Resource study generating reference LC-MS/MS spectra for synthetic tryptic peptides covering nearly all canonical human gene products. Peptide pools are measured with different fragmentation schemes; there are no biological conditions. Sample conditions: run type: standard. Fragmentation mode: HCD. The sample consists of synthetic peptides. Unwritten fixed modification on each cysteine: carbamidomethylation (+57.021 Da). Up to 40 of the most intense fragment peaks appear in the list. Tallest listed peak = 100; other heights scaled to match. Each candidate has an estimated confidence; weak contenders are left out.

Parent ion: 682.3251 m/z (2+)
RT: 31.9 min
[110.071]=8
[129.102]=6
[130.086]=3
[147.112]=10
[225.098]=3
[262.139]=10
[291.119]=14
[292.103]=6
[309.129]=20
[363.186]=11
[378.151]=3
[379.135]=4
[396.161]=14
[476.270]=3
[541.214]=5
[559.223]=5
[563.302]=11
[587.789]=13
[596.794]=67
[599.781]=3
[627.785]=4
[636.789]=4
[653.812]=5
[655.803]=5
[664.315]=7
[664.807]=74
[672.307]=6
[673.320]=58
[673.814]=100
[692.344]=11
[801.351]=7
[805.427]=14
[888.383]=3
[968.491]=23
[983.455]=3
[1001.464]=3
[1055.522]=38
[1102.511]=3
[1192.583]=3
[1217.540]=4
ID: GNHSYLESLTDK
Estimated confidence: 99%
Modifications: none
Bond coverage: 11 of 11
Observed mass: 1362.636 Da
Order not fixed by the main ion series: none
Fragment assignments: 147.11 = y1, 262.14 = y2, 363.19 = y3, 476.27 = y4, 563.30 = y5, 692.34 = y6, 805.43 = y7, 968.49 = y8, 1055.52 = y9, 1192.58 = y10, 596.79 = y10^2, 653.81 = y11^2, 309.13 = b3, 396.16 = b4, 559.22 = b5, 672.31 = b6, 801.35 = b7, 888.38 = b8, 1001.46 = b9, 1102.51 = b10, 1217.54 = b11, 129.10 = y1-18, 130.09 = y1-17, 587.79 = y10-18^2, 291.12 = b3-18, 292.10 = b3-17, 378.15 = b4-18, 379.14 = b4-17, 541.21 = b5-18, 983.46 = b9-18, 673.32 = prec-18^2, 673.81 = prec-17^2, 225.10 = int HS, 110.07 = H immonium